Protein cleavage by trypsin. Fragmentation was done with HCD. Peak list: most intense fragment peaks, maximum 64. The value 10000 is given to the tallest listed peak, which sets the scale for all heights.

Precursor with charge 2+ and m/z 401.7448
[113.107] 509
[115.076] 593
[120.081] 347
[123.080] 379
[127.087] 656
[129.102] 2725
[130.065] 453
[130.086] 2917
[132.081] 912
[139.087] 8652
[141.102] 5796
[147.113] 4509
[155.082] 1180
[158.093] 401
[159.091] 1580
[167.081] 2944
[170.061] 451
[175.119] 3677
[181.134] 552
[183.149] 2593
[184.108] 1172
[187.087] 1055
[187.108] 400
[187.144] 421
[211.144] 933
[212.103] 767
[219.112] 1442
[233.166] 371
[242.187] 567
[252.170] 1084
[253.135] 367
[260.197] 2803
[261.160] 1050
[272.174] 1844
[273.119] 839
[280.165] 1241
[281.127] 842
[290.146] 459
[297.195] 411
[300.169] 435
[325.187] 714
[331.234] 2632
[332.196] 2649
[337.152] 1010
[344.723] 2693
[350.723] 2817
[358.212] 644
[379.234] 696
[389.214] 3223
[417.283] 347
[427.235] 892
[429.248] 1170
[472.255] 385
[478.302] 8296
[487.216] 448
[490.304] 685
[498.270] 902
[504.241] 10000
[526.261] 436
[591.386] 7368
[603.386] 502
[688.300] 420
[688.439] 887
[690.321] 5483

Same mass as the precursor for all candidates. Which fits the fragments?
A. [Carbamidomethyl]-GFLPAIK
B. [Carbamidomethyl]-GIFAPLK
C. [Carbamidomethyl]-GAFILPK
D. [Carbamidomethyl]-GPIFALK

The answer is [Carbamidomethyl]-GPIFALK, option D. How many b and y ions match? 6 for A, 4 for B, 3 for C and 10 for D.

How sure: 85%
Fragment matches: y1 at 147.113, y2 at 260.197, y3 at 331.234, y4 at 478.302, y5 at 591.386, y6 at 688.439, y6++ at 344.723, b2 at 212.103, b3 at 325.187, b4 at 472.255, y1-H2O at 129.102, y1-NH3 at 130.086, y2-H2O at 242.187, a2 at 184.108, a3 at 297.195, internal IFA at 332.196, internal PIF at 358.212, internal PIFA at 429.248, Imm-F at 120.081